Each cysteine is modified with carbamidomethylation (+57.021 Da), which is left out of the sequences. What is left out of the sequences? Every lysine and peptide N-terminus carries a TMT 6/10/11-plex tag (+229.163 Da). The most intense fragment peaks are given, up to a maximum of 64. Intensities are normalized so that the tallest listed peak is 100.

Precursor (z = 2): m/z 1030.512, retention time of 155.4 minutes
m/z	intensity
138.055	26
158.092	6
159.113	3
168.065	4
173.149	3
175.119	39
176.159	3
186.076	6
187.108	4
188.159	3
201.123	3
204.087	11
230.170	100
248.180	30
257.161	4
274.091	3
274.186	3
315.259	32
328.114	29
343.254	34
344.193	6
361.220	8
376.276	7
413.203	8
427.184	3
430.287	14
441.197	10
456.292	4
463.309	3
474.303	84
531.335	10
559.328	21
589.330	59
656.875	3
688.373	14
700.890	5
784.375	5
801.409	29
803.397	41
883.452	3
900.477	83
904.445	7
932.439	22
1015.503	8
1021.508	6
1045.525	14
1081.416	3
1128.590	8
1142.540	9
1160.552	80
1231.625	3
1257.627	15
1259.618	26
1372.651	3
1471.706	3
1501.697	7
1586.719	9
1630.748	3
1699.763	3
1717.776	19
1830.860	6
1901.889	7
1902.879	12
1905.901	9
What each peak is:
| m/z | ion |
|---|---|
| 158.092 | y(1)-17 |
| 159.113 | int(SV-28) |
| 175.119 | y(1) |
| 187.108 | int(SV) |
| 201.123 | int(IS) |
| 230.170 | cleaved tag |
| 257.161 | y(2)-17 |
| 274.186 | y(2) |
| 315.259 | a(1) |
| 328.114 | int(PDD) |
| 343.254 | b(1) |
| 344.193 | y(3)-17 |
| 361.220 | y(3) |
| 427.184 | int(DVPD) |
| 430.287 | b(2) |
| 441.197 | int(PDDI) |
| 456.292 | y(4)-18 |
| 474.303 | y(4) |
| 531.335 | a(3) |
| 559.328 | b(3) |
| 589.330 | y(5) |
| 688.373 | b(4) |
| 784.375 | y(7)-17 |
| 801.409 | y(7) |
| 803.397 | b(5) |
| 883.452 | y(8)-17 |
| 900.477 | y(8) |
| 904.445 | a(6) |
| 932.439 | b(6) |
| 1015.503 | y(9) |
| 1021.508 | parent-18^2 |
| 1045.525 | b(7) |
| 1128.590 | y(10) |
| 1142.540 | b(8)-18 |
| 1160.552 | b(8) |
| 1231.625 | a(9) |
| 1257.627 | y(11) |
| 1259.618 | b(9) |
| 1372.651 | y(12) |
| 1471.706 | b(11) |
| 1501.697 | y(13) |
| 1586.719 | b(12) |
| 1630.748 | y(14) |
| 1699.763 | y(15)-18 |
| 1717.776 | y(15) |
Proposed peptides:
1) ISEEDELDVPDDISVR (secure)
PTMs: only the fixed ones | Monoisotopic mass: 2059.0160 Da | Backbone bonds with an ion: 14 of 15 | Protein: Fibronectin type III domain-containing protein 1 (FNDC1, Q4ZHG4) | Location: 254-269 | Organism: Homo sapiens | Measured neutral mass: 2059.009 Da

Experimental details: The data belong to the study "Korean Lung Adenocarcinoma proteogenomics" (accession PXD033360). The material is from Homo sapiens. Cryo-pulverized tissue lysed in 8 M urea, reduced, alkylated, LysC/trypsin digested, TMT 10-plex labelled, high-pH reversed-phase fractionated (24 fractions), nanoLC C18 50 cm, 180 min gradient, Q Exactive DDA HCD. Experimental condition: material: lung tissue; clinical group: never-smoker lung adenocarcinoma without EGFR or ALK alteration; extract: tryptic peptides, high-pH reversed-phase fraction, global proteome; fraction: 22. Digestion enzyme: trypsin. How were the spectra acquired? On Q Exactive, using HCD.